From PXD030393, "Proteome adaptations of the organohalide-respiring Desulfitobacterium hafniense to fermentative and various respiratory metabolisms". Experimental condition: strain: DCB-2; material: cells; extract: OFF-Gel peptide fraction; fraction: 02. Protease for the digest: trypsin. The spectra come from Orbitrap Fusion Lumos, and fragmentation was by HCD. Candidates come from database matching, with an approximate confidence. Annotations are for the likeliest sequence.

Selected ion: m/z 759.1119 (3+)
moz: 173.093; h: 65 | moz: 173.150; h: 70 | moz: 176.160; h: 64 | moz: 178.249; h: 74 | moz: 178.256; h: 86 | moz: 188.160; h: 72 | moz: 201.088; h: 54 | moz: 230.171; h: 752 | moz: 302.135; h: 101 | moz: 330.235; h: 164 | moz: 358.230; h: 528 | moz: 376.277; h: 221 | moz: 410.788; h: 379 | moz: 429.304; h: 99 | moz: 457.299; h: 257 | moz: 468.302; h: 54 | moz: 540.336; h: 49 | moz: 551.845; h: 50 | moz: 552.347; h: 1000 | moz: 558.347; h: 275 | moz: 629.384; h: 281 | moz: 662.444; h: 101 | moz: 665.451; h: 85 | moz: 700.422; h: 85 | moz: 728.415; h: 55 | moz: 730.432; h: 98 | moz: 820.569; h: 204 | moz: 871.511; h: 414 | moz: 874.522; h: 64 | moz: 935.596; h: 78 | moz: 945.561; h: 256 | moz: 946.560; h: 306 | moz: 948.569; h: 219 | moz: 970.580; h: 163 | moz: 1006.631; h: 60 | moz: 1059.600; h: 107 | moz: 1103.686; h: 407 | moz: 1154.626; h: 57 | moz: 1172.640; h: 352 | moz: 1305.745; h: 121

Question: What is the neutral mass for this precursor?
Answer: 2274.314 Da, the result of (m/z minus 1.00728) times 3.

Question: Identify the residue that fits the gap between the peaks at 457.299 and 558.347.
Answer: The difference is 101.048, which corresponds to threonine (T), residue mass 101.048.

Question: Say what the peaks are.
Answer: 376.277 (y1) | 820.569 (y3) | 410.788 (y3²⁺) | 935.596 (y4) | 468.302 (y4²⁺) | 1006.631 (y5) | 1103.686 (y6) | 552.347 (y6²⁺) | 1305.745 (y8) | 358.230 (b1) | 457.299 (b2) | 558.347 (b3) | 629.384 (b4) | 871.511 (b6) | 970.580 (b7) | 1172.640 (b9) | 540.336 (b3-H2O) | 1154.626 (b9-H2O) | 330.235 (a1) | 429.304 (a2) | 173.093 (internal TA) | 201.088 (internal AE) | 302.135 (internal TAE) | 728.415 (internal PADSK(tmt)) | 230.171 (whole tag)

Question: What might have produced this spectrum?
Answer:
#1 (tmt)-QVTAELVSDPADSK(tmt)K(tmt) | very high

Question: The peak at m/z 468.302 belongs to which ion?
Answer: The signal at m/z 468.302 is annotated y4²⁺: the last 4 residues (DSKK), charge 2+.

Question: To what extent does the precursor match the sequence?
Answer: The deviation from the calculated m/z of 759.1086 is +4.4 ppm.

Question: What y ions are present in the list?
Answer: y1, y3, y4, y5, y6 and y8.

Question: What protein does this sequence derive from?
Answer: Putative cell wall binding repeat 2-containing protein (Dhaf_4483, B8FWI6), residues 570 to 584.